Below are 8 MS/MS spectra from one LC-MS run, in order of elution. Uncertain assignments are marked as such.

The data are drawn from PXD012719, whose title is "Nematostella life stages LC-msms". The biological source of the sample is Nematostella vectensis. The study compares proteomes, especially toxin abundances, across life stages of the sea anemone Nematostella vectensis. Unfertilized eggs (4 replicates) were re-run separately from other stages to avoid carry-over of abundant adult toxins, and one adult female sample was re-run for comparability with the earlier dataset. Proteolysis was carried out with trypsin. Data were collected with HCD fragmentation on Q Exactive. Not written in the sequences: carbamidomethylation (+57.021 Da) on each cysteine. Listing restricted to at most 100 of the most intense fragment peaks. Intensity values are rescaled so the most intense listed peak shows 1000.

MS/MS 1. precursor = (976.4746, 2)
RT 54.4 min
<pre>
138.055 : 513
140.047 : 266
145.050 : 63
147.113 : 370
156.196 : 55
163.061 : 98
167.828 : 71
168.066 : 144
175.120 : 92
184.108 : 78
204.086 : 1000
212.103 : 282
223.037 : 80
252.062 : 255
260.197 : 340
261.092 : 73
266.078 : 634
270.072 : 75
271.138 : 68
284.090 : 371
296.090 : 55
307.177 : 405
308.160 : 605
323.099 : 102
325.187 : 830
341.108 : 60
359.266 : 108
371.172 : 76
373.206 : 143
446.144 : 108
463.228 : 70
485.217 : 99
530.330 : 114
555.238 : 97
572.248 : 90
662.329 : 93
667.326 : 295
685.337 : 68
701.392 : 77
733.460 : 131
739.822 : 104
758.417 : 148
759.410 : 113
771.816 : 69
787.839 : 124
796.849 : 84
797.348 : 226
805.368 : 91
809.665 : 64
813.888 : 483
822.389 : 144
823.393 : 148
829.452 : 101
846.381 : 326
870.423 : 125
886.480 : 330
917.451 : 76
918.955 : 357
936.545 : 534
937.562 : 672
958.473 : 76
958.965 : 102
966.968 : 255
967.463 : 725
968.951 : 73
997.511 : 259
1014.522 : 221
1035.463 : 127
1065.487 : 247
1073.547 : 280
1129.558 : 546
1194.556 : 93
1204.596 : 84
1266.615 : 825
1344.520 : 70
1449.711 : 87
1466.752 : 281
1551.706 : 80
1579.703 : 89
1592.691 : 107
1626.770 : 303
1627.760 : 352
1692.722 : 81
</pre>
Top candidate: NPICSIHDQGAGGNGNVLK as its M+1 isotope
Assignment confidence: secure
Modifications: only the fixed ones | Calculated mass: 1949.9378 Da | Cleavages seen: 17 of 18 | Protein: Phosphoribosylformylglycinamidine synthase (NEMVEDRAFT_v1g79992, A7RFF5)
Fragment ions: y1 at 147.113, a2 at 184.108, b2 at 212.103, y2 at 260.197, int(GNV) at 271.138, b3-H2O at 307.177, b3-NH3 at 308.160, b3 at 325.187, y3 at 359.266, int(PIC) at 371.172, b4 at 485.217, y5 at 530.330, b5 at 572.248, b6-H2O at 667.326, b6 at 685.337, y7 at 701.392, b15++ at 739.822, y8 at 758.417, b16-H2O++ at 787.839, b16++ at 796.849, b16++ iso1 at 797.348, b7-NH3 at 805.368, y16++ at 813.888, b7 at 822.389, b7 iso1 at 823.393, y9 at 829.452, b17++ at 846.381, y17++ at 870.423, y10 at 886.480, y18++ at 918.955, precursor-H2O++ at 966.968, precursor-NH3++ at 967.463, y11-NH3 at 997.511, y11 at 1014.522, b9 at 1065.487, y12 at 1129.558, y13 at 1266.615, y15-NH3 at 1449.711, y15 at 1466.752, b16 at 1592.691, y16 at 1626.770, y16 iso1 at 1627.760

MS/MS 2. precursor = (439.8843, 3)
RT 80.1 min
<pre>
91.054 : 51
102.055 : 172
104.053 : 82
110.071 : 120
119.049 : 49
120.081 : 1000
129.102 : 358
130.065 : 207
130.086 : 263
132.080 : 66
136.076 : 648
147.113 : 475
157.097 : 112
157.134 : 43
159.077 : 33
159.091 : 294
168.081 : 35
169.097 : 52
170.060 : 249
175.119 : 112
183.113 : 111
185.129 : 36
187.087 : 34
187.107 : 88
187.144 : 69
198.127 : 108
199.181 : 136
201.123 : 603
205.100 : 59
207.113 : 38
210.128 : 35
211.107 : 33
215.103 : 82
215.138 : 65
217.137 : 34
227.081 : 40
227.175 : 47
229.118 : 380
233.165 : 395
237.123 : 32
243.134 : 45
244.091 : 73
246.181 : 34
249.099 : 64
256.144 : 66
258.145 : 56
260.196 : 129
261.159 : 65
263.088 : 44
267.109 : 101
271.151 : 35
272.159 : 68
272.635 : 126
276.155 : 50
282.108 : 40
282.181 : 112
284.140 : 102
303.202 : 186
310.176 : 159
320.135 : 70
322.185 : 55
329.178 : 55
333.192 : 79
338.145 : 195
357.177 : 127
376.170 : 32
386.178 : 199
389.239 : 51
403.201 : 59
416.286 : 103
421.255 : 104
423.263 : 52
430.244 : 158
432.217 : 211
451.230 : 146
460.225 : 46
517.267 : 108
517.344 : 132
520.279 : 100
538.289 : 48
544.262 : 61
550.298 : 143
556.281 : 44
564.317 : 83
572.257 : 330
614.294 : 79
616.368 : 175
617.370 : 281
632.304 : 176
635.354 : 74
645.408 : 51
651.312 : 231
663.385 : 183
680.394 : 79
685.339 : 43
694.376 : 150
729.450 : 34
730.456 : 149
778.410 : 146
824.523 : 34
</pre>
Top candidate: NRDWLDSPWK as its M+1 isotope
Assignment confidence: secure
Modifications: none | Calculated mass: 1315.6309 Da | Cleavages seen: 7 of 9 | Protein: 2-oxoglutarate dehydrogenase complex component E1 (NEMVEDRAFT_v1g189628, A7SGK7)
Fragment ions: y1-H2O at 129.102, y1-NH3 at 130.086, y1 at 147.113, immonium W at 159.091, y3-NH3++ at 207.113, b2 at 271.151, y2 at 333.192, b3 at 386.178, y3 at 430.244, a4 at 544.262, b4 at 572.257, y5-H2O at 614.294, y5 at 632.304, b5 at 685.339

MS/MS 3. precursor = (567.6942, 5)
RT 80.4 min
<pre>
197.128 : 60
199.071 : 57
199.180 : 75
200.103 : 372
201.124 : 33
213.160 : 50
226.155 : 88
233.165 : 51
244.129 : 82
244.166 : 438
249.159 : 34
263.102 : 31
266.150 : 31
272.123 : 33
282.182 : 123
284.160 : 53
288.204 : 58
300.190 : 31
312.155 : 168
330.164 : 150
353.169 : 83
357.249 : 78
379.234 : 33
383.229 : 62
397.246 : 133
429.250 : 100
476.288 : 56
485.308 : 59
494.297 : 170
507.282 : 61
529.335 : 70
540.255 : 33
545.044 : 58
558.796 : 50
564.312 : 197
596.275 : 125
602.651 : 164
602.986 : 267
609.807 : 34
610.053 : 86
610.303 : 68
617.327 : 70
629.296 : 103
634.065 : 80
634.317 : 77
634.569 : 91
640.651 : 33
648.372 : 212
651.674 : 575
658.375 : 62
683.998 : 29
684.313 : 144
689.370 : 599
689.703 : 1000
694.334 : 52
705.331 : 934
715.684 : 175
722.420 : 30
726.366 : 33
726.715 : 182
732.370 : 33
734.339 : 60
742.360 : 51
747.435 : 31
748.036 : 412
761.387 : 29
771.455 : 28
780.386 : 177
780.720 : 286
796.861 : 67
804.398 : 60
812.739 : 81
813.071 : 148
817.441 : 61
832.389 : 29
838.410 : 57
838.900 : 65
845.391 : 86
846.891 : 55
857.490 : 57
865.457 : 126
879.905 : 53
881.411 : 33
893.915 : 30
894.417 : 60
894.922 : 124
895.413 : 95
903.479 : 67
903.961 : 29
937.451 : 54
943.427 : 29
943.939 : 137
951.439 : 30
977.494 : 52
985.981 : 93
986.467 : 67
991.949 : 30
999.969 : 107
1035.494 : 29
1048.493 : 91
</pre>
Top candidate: unidentified

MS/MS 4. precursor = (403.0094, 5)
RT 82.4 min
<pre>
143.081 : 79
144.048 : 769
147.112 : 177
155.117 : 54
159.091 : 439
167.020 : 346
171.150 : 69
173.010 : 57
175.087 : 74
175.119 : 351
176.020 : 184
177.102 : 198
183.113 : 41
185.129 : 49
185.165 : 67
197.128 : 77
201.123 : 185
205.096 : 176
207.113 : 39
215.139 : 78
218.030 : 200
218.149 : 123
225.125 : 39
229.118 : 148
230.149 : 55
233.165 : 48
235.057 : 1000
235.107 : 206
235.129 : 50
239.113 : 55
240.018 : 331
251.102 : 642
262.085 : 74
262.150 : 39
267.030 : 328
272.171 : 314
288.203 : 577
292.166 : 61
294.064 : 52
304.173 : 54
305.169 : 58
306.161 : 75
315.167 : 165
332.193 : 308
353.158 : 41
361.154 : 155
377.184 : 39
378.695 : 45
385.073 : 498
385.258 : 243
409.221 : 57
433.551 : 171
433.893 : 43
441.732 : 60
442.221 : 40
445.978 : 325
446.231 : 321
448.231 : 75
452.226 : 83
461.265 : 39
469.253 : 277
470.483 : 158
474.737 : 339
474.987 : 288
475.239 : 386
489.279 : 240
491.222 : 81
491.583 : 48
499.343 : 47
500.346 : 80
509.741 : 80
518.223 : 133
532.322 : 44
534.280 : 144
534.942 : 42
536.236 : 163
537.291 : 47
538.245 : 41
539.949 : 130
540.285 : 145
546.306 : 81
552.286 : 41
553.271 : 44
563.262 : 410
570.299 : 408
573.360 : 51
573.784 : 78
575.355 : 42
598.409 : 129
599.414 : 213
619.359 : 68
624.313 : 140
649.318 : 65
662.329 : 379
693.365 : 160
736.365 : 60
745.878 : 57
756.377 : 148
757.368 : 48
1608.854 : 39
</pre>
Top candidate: IDYKEITKDFWTHNAK as its M+2 isotope
Assignment confidence: secure
Modifications: none | Calculated mass: 2008.0054 Da | Cleavages seen: 13 of 15 | Protein: Actin-interacting protein 1 (NEMVEDRAFT_v1g164461, A7RZB4)
Fragment ions: y1 at 147.112, immonium W at 159.091, a2 at 201.123, y2 at 218.149, b2 at 229.118, y4++ at 235.129, y3-NH3 at 315.167, y3 at 332.193, y6++ at 378.695, y7++ at 452.226, y4 at 469.253, y8++ at 509.741, y13+++ at 539.949, y13+++ iso1 at 540.285, y5-H2O at 552.286, y5-NH3 at 553.271, y5 at 570.299, y9++ at 573.784, y10++ at 624.313, b5 at 649.318, y12-H2O++ at 736.365, y6 at 756.377

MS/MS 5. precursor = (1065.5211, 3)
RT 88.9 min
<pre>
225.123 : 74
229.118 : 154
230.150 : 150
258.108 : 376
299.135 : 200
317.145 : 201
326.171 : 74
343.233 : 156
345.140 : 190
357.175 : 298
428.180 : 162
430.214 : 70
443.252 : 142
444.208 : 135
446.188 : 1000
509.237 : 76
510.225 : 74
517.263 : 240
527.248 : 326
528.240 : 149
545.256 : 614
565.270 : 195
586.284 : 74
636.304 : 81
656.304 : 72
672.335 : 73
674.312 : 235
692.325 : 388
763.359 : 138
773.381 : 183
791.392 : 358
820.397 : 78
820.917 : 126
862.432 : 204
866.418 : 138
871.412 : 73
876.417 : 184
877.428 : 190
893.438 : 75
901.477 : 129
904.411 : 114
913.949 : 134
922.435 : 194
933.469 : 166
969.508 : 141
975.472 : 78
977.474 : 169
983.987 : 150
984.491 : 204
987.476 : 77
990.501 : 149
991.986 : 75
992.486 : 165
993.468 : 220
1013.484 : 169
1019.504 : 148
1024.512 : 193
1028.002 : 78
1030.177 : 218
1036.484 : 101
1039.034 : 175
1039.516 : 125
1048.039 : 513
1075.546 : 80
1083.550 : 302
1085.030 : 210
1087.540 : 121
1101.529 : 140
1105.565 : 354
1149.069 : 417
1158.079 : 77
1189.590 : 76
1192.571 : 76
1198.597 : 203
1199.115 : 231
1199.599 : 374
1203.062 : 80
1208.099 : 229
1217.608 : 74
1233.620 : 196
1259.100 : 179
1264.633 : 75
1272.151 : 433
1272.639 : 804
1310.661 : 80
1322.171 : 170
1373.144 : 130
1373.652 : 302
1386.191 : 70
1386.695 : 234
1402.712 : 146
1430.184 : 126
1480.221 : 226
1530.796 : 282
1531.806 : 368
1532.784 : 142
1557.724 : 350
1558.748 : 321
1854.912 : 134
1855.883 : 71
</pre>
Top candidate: no reliable match

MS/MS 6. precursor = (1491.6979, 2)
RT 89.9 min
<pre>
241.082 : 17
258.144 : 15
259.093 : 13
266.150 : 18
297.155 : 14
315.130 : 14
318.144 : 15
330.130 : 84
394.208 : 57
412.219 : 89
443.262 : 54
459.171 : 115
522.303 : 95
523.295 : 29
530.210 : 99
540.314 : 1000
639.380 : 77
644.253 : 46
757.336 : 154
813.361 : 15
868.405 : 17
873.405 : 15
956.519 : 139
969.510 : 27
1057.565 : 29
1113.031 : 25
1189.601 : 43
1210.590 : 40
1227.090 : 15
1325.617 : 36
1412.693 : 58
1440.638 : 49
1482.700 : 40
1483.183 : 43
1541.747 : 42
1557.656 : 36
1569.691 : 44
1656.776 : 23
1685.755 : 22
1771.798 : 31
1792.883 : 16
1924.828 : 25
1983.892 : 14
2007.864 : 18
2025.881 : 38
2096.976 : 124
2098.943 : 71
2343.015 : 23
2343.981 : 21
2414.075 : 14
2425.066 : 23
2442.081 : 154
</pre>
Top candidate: (+43.01)-SEAEANLKPLDDDEPEETPGYVPPAQK
Assignment confidence: outside chance
Fragment ions: int(EE-H2O) at 241.082, y2-NH3 at 258.144, int(EE) at 259.093, int(PPA) at 266.150, int(PAQ) at 297.155, int(EAN) at 315.130, int(PGY) at 318.144, int(EAE) at 330.130, int(PPAQ) at 394.208, y4 at 443.262, int(LDDD) at 459.171, y5 at 540.314, y6 at 639.380, b8-H2O at 868.405, y9 at 956.519, y10 at 1057.565, y20++ at 1113.031, y13 at 1412.693, precursor-H2O++ at 1482.700, precursor-NH3++ at 1483.183, y14 at 1541.747, y15 at 1656.776, y16 at 1771.798, y19 at 2096.976, b22-H2O at 2425.066

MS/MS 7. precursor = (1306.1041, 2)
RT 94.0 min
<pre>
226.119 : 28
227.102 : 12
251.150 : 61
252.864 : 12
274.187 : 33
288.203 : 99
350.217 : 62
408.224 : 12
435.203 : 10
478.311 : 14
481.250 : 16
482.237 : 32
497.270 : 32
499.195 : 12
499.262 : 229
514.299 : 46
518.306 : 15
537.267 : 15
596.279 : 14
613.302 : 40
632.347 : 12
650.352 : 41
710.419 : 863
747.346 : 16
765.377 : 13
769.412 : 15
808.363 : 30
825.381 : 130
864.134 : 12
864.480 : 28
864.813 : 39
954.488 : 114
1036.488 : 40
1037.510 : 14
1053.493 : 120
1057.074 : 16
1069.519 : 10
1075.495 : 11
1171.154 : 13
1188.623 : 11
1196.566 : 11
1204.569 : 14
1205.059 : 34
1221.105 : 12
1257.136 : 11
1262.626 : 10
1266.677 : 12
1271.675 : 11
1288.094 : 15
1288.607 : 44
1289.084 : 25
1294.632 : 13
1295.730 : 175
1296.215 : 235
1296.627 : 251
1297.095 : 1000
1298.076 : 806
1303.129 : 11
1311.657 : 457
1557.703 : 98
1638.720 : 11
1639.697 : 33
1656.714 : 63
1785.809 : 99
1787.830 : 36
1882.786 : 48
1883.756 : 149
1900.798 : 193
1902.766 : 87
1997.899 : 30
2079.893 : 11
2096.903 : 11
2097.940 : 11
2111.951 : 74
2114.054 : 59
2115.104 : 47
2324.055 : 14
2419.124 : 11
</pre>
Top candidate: QRVDNPDLDMEVEDEDPVPEIR as its M+1 isotope
Assignment confidence: probable
Modifications: none | Calculated mass: 2609.1915 Da | Cleavages seen: 9 of 21 | Protein: vesicle-fusing ATPase (NEMVEDRAFT_v1g190325, A7SJ61)
Fragment ions: int(PE) at 227.102, y2 at 288.203, b4-H2O at 481.250, b4-NH3 at 482.237, y4-NH3 at 497.270, b4 at 499.262, y4 at 514.299, b5-NH3 at 596.279, b5 at 613.302, y6 at 710.419, b7-NH3 at 808.363, b7 at 825.381, y8 at 954.488, b9 at 1053.493, y9 at 1069.519, precursor-NH3++ at 1297.095, y13 at 1557.703, b14-H2O at 1638.720, b14-NH3 at 1639.697, b14 at 1656.714, y15 at 1785.809, b16-H2O at 1882.786, b16-NH3 at 1883.756, b16 at 1900.798, y17 at 1997.899, b18-NH3 at 2079.893, b18 at 2096.903, y18 at 2111.951

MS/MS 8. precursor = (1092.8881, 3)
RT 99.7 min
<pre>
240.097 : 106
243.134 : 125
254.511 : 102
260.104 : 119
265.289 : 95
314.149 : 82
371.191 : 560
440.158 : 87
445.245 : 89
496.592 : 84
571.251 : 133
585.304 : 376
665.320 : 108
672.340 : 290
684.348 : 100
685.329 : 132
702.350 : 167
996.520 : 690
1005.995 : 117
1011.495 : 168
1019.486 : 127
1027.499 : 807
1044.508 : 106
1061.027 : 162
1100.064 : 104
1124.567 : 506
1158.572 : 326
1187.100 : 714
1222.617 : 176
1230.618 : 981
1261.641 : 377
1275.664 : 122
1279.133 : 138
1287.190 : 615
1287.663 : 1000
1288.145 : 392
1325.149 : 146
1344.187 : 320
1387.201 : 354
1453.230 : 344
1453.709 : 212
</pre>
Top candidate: IEQMSLLSGPVVSSSLEQQHGAPNLSPQANR as its M+2 isotope
Assignment confidence: probable
Modifications: none | Calculated mass: 3273.6412 Da | Cleavages seen: 12 of 30
Fragment ions: b2 at 243.134, int(QM) at 260.104, b3 at 371.191, int(MSLL) at 445.245, b5-H2O at 571.251, y5 at 585.304, y6 at 672.340, b6-H2O at 684.348, b6-NH3 at 685.329, b6 at 702.350, y9 at 996.520, y11 at 1124.567, y22++ at 1158.572, y23++ at 1187.100, y24++ at 1230.618, y12 at 1261.641, y27++ at 1387.201